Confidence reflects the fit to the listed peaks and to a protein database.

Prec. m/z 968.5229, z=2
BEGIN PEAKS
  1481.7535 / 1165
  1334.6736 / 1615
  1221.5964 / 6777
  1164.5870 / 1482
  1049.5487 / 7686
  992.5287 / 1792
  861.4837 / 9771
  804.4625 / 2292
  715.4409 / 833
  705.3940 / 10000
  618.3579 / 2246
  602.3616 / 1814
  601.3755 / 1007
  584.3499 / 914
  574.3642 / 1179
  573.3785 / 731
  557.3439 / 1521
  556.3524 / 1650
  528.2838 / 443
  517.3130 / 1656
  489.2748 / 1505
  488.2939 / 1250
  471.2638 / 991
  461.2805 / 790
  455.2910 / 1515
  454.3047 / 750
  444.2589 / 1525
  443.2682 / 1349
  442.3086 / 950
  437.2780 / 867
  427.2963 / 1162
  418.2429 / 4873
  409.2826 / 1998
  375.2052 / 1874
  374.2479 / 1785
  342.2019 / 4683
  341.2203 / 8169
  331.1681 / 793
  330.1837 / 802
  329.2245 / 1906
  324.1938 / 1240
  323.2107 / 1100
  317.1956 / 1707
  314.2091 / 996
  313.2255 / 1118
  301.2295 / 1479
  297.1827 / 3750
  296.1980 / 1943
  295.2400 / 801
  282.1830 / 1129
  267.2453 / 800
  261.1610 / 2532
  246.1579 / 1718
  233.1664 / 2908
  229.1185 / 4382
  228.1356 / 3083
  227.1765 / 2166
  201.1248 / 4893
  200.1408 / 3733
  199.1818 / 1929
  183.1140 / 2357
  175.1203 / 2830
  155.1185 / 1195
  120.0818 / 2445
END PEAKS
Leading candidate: N(+0.98)LIIFLGDGMGVSTVTAAR
How sure: 80%
Close rivals: NLIIFLGDGMGVSTVTAAR isolated at M+1, probability 20%
The 1 Da shift has two readings: isotope or deamidation.
Labelled peaks under the best match:
BEGIN PEAKS
  1481.7535 / 1165 = y15
  1334.6736 / 1615 = y14
  1221.5964 / 6777 = y13
  1164.5870 / 1482 = y12
  1049.5487 / 7686 = y11
  992.5287 / 1792 = y10
  861.4837 / 9771 = y9
  804.4625 / 2292 = y8
  715.4409 / 833 = b6
  705.3940 / 10000 = y7
  618.3579 / 2246 = y6
  602.3616 / 1814 = b5
  601.3755 / 1007 = ?
  584.3499 / 914 = b5-H2O
  574.3642 / 1179 = a5
  573.3785 / 731 = ?
  557.3439 / 1521 = ?
  556.3524 / 1650 = ?
  528.2838 / 443 = ?
  517.3130 / 1656 = y5
  489.2748 / 1505 = ?
  488.2939 / 1250 = ?
  471.2638 / 991 = ?
  461.2805 / 790 = ?
  455.2910 / 1515 = b4
  454.3047 / 750 = ?
  444.2589 / 1525 = ?
  443.2682 / 1349 = ?
  442.3086 / 950 = ?
  437.2780 / 867 = b4-H2O
  427.2963 / 1162 = a4
  418.2429 / 4873 = y4
  409.2826 / 1998 = ?
  375.2052 / 1874 = ?
  374.2479 / 1785 = internal-IIF
  342.2019 / 4683 = b3
  341.2203 / 8169 = ?
  331.1681 / 793 = ?
  330.1837 / 802 = ?
  329.2245 / 1906 = ?
  324.1938 / 1240 = b3-H2O
  323.2107 / 1100 = ?
  317.1956 / 1707 = y3
  314.2091 / 996 = a3
  313.2255 / 1118 = ?
  301.2295 / 1479 = ?
  297.1827 / 3750 = ?
  296.1980 / 1943 = ?
  295.2400 / 801 = ?
  282.1830 / 1129 = ?
  267.2453 / 800 = ?
  261.1610 / 2532 = internal-IF
  246.1579 / 1718 = y2
  233.1664 / 2908 = internal-IF-CO
  229.1185 / 4382 = b2
  228.1356 / 3083 = ?
  227.1765 / 2166 = internal-LI
  201.1248 / 4893 = a2
  200.1408 / 3733 = ?
  199.1818 / 1929 = internal-LI-CO
  183.1140 / 2357 = ?
  175.1203 / 2830 = y1
  155.1185 / 1195 = ?
  120.0818 / 2445 = imm. F
END PEAKS

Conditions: The sample derives from Homo sapiens. The digest was prepared with trypsin. Tandem mass spectra were obtained by HCD.